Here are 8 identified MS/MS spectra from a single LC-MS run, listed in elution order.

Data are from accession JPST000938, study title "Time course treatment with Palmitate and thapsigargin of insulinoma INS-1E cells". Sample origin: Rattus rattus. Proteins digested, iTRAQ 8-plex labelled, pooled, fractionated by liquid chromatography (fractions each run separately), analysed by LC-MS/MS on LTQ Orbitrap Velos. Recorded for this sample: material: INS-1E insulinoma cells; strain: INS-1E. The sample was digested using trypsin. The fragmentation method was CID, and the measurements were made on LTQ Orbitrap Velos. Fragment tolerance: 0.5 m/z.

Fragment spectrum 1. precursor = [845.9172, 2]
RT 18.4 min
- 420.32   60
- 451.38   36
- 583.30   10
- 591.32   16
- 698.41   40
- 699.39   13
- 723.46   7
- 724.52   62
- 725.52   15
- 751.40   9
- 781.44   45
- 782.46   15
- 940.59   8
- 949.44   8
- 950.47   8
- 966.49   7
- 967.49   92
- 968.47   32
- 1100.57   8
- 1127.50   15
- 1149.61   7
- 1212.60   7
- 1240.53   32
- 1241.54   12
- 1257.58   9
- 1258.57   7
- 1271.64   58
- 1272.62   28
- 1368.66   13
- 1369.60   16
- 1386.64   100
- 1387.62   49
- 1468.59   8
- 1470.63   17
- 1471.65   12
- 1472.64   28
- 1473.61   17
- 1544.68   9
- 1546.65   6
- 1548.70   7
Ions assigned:
b6 967.49
y3 724.52
b1 420.32
y8 1271.64
y1 451.38
b6 iso1 968.47
b8 1240.53
y8 iso1 1272.62
b3 591.32
b7 1127.50
y3 iso1 725.52
b8 iso1 1241.54
b4 751.40
b6-NH3 950.47
y5 940.59
b6-H2O 949.44
y6 1100.57
a4 723.46
a8 1212.60
Leading candidate: (itraq8)-DGNC(cam)TDC(cam)IK(itraq8), probability 99%
Mods: an iTRAQ 8-plex tag on the N-terminus, carbamidomethylation on C4, carbamidomethylation on C7 and an iTRAQ 8-plex tag on K9
Precursor error: -4.6 ppm

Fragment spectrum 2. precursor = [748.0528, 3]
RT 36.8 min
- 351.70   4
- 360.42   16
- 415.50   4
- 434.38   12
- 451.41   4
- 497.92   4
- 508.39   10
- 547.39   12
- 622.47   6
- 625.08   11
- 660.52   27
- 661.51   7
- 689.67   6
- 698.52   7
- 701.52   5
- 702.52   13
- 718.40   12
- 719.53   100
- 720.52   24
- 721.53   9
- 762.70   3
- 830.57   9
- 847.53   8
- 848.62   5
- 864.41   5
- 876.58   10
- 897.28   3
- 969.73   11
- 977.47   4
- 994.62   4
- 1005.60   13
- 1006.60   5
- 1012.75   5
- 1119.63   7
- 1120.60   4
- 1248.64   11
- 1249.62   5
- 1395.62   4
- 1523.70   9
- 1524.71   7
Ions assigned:
y4 719.53
b3 660.52
y4 iso1 720.52
y4(2+) 360.42
b6 1005.60
y4-NH3 702.52
b2 547.39
b1 or y1-NH3 434.38
b8(2+) 625.08
b8 1248.64
b5 876.58
y2 508.39
y5-NH3 830.57
b10 1523.70
y5 847.53
b10 iso1 1524.71
b7 1119.63
b9(2+) 698.52
b3 iso1 661.51
y3 622.47
b6 iso1 1006.60
b8 iso1 1249.62
y4-H2O 701.52
y1 451.41
b9 1395.62
y6(2+) 497.92
b7 iso1 1120.60
y6 994.62
b10(2+) 762.70
Leading candidate: (itraq8)-EILSEENEM(ox)QPNGK(itraq8), probability 99%
Mods: an iTRAQ 8-plex tag on the N-terminus, oxidation on M9 and an iTRAQ 8-plex tag on K14
Precursor error: -1.9 ppm

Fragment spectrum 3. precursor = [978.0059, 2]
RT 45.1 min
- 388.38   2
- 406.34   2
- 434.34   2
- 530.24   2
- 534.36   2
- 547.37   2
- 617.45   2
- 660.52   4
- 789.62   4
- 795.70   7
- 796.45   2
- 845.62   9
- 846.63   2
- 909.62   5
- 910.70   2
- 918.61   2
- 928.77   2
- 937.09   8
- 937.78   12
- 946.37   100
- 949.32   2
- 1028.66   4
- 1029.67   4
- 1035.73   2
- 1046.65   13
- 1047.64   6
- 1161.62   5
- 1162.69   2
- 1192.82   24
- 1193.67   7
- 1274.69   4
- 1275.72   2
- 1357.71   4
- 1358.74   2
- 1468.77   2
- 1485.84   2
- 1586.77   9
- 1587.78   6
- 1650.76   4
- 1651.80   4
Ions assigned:
y9 1046.65
y9 iso1 1047.64
b5 909.62
y10 1161.62
y6 660.52
y9-H2O 1028.66
y7 789.62
y11 1274.69
b2 534.36
y5 547.37
b5 iso1 910.70
y8 918.61
y10 iso1 1162.69
y4 434.34
y11 iso1 1275.72
b1 406.34
Leading candidate: (itraq8)-TQM(ox)LDQEELLASTR, probability 90%
Mods: an iTRAQ 8-plex tag on the N-terminus and oxidation on M3
Precursor error: -0.6 ppm

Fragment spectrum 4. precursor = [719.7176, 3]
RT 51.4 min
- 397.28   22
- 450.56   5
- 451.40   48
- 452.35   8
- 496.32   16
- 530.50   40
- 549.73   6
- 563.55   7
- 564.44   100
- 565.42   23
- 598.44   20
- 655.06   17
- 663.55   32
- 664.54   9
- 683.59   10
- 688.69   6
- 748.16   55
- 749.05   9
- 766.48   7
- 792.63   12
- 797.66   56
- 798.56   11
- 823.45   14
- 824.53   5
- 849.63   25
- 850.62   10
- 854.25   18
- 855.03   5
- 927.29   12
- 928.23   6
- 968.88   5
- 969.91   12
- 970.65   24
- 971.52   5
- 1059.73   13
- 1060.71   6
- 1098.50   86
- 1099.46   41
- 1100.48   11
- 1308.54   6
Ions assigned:
y2 564.44
b7 1098.50
b12(2+) 797.66
b11(2+) 748.16
y1 451.40
b7 iso1 1099.46
y7(2+) 530.50
y3 663.55
y5 849.63
y2 iso1 565.42
b8(2+) 598.44
b13(2+) 854.25
b9(2+) 655.06
b5 823.45
y7 1059.73
y4 792.63
b10(2+) 683.59
y5 iso1 850.62
y3 iso1 664.54
y1 iso1 452.35
b4 766.48
y7 iso1 1060.71
b7(2+) 549.73
b5 iso1 824.53
Leading candidate: (itraq8)-GC(cam)DEGFQPLGEVIK(itraq8), probability 99%
Mods: an iTRAQ 8-plex tag on the N-terminus, carbamidomethylation on C2 and an iTRAQ 8-plex tag on K14
Precursor error: -4.0 ppm

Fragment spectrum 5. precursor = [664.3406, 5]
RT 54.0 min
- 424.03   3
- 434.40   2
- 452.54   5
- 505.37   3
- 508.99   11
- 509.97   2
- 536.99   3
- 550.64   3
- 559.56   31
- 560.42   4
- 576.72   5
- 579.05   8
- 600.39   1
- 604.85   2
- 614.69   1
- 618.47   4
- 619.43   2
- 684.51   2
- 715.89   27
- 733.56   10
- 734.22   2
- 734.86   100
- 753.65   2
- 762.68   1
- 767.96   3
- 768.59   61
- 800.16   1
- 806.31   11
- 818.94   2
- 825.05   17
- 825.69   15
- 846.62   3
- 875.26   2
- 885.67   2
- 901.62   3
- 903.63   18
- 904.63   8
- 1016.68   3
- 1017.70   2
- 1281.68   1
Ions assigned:
b8(2+) 559.56
b6 903.63
y23(3+) 825.05
b7(2+) 508.99
b4 733.56
b6 iso1 904.63
b6(2+) 452.54
b3 618.47
b7 1016.68
b5 846.62
b2 505.37
b5(2+) 424.03
b7 iso1 1017.70
b3 iso1 619.43
y11 1281.68
Leading candidate: (itraq8)-EALDLGITGPEGIEISHPEELEAEATHR, probability 90%
Mods: an iTRAQ 8-plex tag on the N-terminus
Precursor error: -1.9 ppm

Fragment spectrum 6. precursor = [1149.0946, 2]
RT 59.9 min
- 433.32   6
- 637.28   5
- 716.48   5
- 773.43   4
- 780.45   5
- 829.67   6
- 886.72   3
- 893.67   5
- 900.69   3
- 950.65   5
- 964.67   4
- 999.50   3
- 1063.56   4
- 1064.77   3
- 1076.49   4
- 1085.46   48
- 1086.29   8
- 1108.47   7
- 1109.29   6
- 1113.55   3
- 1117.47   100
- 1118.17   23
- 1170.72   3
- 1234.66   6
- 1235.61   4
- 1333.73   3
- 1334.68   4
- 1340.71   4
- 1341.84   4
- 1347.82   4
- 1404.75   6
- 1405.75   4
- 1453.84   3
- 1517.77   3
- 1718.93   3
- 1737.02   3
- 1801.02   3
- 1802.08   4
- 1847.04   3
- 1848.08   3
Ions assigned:
y13 1404.75
b1 433.32
y11 1234.66
b5 893.67
y8 950.65
b4 780.45
y5 637.28
b10 1347.82
y11 iso1 1235.61
b6 964.67
y13 iso1 1405.75
b7 1063.56
y12 1333.73
y14 1517.77
b15 iso1 1848.08
b15 1847.04
Leading candidate: (itraq8)-QM(ox)AEIAVNAVLTVADM(ox)ER, probability 90%
Mods: an iTRAQ 8-plex tag on the N-terminus, oxidation on M2 and oxidation on M16
Precursor error: +1.6 ppm

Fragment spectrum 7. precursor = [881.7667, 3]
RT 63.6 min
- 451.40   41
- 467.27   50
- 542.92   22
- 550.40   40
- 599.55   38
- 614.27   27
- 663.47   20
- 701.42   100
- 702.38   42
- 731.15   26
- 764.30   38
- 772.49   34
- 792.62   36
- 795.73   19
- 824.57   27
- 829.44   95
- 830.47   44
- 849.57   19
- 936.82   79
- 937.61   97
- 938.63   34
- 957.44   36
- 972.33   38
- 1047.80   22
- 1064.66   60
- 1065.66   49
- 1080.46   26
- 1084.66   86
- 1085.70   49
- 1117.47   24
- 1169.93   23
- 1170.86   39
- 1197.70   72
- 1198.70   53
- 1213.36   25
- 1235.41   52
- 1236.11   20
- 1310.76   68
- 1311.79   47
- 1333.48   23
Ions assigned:
y5 701.42
b5 937.61
y7 829.44
b6 1084.66
b13(2+) 936.82
b7 1197.70
b8 1310.76
b7 iso1 1198.70
b18(2+) 1235.41
y3 467.27
b6 iso1 1085.70
b8 iso1 1311.79
y7 iso1 830.47
y5 iso1 702.38
b17(2+) 1170.86
b10(2+) 764.30
b14(2+) 972.33
y8 957.44
y6 772.49
b5 iso1 938.63
b4 824.57
y4 614.27
y9 1117.47
y11 1333.48
b6(2+) 542.92
Leading candidate: (itraq8)-YNELLFIIDTC(cam)QGASM(ox)YER, probability 90%
Mods: an iTRAQ 8-plex tag on the N-terminus, carbamidomethylation on C11 and oxidation on M16
Precursor error: +4.5 ppm

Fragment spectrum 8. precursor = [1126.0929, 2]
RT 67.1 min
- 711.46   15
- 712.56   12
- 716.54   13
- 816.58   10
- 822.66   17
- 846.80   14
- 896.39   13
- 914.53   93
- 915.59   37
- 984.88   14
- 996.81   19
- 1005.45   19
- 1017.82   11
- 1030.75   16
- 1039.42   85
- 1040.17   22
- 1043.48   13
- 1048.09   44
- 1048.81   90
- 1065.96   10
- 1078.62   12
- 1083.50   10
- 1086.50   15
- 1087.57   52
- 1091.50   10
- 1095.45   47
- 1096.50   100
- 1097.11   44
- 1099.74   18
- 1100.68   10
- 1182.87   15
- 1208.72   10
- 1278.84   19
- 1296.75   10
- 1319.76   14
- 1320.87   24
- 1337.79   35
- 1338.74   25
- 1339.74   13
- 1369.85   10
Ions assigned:
b8 914.53
y8 1095.45
b8 iso1 915.59
y10 1337.79
y10 iso1 1338.74
y5 711.46
y10-H2O 1319.76
b9 1043.48
b8-H2O 896.39
y8-NH3 1078.62
y9 1208.72
Leading candidate: (ac)-AEAVERTDELVREYLLFR, probability 90%
Mods: acetylation on the N-terminus
Precursor error: +3.0 ppm